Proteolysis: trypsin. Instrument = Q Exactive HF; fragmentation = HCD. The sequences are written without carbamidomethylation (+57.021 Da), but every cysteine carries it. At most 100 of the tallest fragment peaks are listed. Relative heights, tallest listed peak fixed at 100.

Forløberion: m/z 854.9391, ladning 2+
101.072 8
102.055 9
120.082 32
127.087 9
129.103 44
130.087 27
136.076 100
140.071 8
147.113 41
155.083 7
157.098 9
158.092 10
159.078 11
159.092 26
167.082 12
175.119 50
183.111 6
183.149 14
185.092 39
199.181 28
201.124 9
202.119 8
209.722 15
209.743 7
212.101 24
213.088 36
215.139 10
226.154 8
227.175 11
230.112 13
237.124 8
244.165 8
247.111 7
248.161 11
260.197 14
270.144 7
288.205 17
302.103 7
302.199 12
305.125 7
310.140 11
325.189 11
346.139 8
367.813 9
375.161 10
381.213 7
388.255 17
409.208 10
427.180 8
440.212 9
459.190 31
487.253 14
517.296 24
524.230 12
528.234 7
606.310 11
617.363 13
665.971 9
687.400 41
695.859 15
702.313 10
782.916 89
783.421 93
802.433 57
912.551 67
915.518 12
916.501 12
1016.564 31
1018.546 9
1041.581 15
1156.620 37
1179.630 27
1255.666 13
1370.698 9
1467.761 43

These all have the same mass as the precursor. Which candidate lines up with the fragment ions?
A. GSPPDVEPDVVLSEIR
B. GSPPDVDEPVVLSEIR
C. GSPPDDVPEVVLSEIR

Option B: GSPPDVDEPVVLSEIR. Count the b and y ions that match: 8 for A, 10 for B and 8 for C.

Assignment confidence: 99%
Assignments: 102.055 is imm E; 158.092 is y1-NH3; 175.119 is y1; 288.205 is y2; 310.140 is int PPD; 409.208 is int PPDV; 427.180 is int PDVD; 487.253 is y4-NH3; 617.363 is y5; 782.916 is y14++; 783.421 is y14++ 13C; 912.551 is y8; 1041.581 is y9; 1156.620 is y10; 1255.666 is y11; 1370.698 is y12; 1467.761 is y13